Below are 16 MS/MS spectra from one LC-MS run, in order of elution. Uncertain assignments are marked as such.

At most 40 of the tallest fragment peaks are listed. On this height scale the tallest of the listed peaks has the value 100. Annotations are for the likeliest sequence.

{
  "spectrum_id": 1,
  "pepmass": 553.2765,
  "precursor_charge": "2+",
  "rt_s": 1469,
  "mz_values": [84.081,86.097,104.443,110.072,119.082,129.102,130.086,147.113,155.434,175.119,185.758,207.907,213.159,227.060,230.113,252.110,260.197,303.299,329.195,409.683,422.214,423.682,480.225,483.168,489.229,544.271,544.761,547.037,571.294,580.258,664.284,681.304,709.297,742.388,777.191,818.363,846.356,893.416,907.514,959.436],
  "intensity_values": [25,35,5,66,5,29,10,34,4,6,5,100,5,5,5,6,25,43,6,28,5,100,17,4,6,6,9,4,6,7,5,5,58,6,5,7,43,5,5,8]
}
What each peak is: none made
Call: unassigned

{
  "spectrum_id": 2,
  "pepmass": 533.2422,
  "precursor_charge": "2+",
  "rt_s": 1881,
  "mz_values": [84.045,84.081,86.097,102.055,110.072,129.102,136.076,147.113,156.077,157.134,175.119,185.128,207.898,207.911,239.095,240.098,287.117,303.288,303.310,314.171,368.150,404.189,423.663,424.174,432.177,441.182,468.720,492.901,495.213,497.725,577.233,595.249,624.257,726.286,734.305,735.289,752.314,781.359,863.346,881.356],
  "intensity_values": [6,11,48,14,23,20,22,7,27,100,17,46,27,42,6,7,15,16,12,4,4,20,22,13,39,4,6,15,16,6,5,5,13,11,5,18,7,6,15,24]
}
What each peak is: none made
Call: unknown

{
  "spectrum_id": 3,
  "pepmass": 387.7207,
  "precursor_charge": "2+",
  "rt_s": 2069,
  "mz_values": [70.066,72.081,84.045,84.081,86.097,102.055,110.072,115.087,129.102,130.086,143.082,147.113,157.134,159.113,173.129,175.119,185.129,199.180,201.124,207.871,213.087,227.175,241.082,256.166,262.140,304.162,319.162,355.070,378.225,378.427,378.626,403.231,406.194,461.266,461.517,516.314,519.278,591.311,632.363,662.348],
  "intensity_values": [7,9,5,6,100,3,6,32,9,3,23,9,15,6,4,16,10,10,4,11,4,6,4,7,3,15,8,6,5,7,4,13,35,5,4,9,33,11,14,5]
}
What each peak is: none made
Call: unidentified

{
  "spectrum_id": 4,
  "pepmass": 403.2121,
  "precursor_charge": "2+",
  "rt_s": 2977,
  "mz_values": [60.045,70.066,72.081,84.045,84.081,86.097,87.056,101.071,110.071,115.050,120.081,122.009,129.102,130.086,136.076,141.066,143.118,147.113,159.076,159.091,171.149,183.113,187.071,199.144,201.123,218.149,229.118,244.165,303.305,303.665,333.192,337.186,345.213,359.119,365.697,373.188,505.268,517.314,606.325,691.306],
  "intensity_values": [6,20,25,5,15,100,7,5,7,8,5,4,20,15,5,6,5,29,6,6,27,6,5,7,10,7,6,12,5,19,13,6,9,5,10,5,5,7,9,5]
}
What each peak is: y1 147.113, y2 218.149, y4 517.314, b2 115.050, y1-H2O 129.102, y1-NH3 130.086, y2-NH3 201.123, y6-H2O++ 337.186, y7-H2O++ 365.697, a2 87.056, Imm-S 60.045, Imm-K-NH3 84.081, Imm-L/I 86.097, Imm-W 159.091
Call: GGSSIWAK
Estimated probability: 70%

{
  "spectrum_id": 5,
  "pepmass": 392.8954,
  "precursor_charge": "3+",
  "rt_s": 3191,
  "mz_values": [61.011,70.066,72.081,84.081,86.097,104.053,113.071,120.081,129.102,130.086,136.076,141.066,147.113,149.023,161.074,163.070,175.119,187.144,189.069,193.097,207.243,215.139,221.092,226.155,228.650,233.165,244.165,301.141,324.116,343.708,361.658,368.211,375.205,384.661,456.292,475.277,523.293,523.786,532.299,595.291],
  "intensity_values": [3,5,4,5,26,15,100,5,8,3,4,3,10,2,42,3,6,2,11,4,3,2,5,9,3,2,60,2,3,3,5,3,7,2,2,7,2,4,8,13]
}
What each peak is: y1 147.113, y8++ 475.277, y9++ 532.299, b3 375.205, y1-H2O 129.102, y1-NH3 130.086, y9-H2O++ 523.293, y9-NH3++ 523.786, Imm-K-NH3 84.081, Imm-L/I 86.097, Imm-F 120.081
Call: LNFKEKAQAK
Estimated probability: 60%

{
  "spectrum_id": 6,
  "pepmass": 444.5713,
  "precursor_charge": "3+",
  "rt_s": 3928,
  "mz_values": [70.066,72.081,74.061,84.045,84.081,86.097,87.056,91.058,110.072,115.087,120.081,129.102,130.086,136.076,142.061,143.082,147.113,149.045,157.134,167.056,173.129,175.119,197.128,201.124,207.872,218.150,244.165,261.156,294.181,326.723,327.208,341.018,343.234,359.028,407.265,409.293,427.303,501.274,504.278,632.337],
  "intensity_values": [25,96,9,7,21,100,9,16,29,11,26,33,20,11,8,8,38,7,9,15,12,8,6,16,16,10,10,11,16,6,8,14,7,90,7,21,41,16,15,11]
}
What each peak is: y1 147.113, y1++ 74.061, y2 294.181, y3 407.265, y8++ 501.274, b2 201.124, y1-H2O 129.102, y1-NH3 130.086, a2 173.129, Imm-V 72.081, Imm-E-H2O 84.045, Imm-K-NH3 84.081, Imm-L/I 86.097, Imm-N 87.056, Imm-H 110.072, Imm-F 120.081
Call: VTEHNETILFK picked at isotope +1
Estimated probability: 50%

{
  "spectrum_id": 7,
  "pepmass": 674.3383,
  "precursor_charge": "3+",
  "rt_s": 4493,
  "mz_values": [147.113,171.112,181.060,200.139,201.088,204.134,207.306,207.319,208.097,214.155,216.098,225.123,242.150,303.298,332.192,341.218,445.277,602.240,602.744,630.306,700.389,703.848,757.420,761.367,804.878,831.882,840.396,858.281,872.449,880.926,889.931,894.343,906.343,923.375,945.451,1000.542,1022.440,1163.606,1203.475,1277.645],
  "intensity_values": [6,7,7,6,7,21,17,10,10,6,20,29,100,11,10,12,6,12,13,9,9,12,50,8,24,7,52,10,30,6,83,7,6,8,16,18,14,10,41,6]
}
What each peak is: none made
Call: unassigned

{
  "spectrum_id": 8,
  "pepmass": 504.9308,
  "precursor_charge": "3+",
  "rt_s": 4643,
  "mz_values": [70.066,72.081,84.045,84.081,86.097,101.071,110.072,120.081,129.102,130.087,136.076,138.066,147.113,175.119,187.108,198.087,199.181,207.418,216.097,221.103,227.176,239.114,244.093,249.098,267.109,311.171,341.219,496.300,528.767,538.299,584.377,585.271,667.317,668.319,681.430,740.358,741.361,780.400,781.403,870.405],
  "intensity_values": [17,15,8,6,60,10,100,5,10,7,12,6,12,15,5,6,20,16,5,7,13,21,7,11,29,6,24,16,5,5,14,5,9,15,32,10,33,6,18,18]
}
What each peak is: y1 175.119, y4 538.299, Imm-P 70.066, Imm-E-H2O 84.045, Imm-L/I 86.097, Imm-Q 101.071, Imm-Y 136.076
Call: TRPSEQLYYLSR
Estimated probability: 45%

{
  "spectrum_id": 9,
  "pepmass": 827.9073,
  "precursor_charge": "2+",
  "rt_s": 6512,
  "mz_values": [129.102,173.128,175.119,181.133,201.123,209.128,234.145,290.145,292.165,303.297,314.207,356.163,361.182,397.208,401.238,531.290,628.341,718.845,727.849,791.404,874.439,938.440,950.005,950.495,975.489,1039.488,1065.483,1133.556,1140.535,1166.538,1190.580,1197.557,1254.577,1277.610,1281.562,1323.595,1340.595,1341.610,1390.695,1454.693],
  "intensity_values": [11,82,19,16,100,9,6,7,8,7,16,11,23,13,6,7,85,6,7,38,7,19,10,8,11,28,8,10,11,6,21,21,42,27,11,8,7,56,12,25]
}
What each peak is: none made
Call: none found

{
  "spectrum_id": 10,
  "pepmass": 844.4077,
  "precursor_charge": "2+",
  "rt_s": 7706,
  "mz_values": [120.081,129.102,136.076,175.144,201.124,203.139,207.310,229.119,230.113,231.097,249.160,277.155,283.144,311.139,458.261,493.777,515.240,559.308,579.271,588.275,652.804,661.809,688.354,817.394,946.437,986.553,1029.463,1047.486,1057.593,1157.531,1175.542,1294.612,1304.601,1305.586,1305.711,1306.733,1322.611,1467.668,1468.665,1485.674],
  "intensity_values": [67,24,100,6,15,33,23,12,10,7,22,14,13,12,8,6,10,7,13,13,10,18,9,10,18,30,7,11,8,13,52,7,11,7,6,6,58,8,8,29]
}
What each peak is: none made
Call: unidentified

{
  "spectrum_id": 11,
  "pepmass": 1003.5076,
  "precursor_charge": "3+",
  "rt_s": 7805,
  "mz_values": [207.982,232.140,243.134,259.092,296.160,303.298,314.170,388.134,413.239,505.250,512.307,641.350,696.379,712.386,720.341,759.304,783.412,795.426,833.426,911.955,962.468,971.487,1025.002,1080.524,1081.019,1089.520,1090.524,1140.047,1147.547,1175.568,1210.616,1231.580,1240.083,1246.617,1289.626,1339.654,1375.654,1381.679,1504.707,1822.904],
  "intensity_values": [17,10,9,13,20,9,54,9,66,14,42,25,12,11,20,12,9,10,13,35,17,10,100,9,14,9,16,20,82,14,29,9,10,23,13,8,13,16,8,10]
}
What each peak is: none made
Call: unknown

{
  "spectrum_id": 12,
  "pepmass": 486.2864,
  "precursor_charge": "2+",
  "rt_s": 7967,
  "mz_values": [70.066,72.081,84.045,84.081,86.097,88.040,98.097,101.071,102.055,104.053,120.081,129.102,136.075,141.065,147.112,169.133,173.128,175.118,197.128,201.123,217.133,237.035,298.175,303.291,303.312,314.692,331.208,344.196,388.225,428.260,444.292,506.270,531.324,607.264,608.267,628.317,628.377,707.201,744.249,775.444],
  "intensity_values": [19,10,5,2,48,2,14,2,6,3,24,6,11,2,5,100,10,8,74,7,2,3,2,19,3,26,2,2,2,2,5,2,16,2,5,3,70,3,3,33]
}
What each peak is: none made
Call: unidentified

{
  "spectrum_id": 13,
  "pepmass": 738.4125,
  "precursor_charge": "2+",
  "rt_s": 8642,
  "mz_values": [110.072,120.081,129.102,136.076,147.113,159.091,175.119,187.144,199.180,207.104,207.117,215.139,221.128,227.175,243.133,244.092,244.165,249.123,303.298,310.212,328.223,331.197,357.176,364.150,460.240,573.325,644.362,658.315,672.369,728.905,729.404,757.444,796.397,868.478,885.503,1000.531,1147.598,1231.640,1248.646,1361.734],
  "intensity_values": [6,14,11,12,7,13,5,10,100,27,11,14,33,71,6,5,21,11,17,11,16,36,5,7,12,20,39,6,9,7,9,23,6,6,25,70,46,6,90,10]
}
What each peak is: none made
Call: none found

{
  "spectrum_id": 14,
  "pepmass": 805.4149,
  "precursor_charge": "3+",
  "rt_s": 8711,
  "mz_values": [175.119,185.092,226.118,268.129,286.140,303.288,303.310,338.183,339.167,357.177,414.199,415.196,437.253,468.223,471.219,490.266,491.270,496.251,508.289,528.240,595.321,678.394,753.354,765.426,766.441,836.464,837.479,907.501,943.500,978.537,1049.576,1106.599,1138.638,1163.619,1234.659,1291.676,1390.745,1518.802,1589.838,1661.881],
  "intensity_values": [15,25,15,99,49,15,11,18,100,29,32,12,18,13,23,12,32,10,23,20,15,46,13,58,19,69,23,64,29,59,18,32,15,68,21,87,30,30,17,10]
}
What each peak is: none made
Call: no confident match

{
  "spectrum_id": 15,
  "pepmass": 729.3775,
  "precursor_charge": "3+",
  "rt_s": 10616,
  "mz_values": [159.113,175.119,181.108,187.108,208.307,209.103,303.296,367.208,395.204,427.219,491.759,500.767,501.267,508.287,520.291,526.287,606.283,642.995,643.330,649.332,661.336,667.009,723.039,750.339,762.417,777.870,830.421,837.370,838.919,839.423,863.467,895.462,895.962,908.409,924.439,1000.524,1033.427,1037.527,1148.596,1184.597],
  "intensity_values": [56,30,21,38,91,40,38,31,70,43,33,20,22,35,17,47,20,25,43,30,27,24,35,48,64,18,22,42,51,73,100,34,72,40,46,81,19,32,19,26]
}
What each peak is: none made
Call: no peptide assigned

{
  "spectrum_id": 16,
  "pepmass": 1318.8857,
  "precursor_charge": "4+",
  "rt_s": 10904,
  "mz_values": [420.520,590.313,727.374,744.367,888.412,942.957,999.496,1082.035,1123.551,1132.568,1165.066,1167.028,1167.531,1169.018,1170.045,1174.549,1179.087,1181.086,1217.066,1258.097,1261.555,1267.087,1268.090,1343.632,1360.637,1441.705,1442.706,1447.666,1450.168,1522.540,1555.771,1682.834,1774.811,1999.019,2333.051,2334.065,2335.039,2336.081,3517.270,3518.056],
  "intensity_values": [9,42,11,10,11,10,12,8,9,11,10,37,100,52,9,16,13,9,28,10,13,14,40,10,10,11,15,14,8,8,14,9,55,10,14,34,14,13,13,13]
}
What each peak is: none made
Call: no reliable match

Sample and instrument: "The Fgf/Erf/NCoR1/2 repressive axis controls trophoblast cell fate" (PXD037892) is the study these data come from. Species: Mus musculus. Anti-FLAG M2 co-immunoprecipitation from nuclear extracts of Tbl1x-3xFlag trophoblast stem cells; on-bead trypsin/LysC digestion; nano RSLC coupled to Orbitrap Fusion Lumos or Q Exactive HF. Conditions of this sample: strain: TSGFP trophoblast stem cell line; material: trophoblast stem cells; genotype: Tbl1x-3xFlag overexpression; treatment: PD0325901; dose: 3 µM; extract: anti-FLAG co-immunoprecipitation of nuclear extract, on-bead digest; method: Q Exactive HF. Proteins were proteolysed with trypsin. Fragmentation: HCD.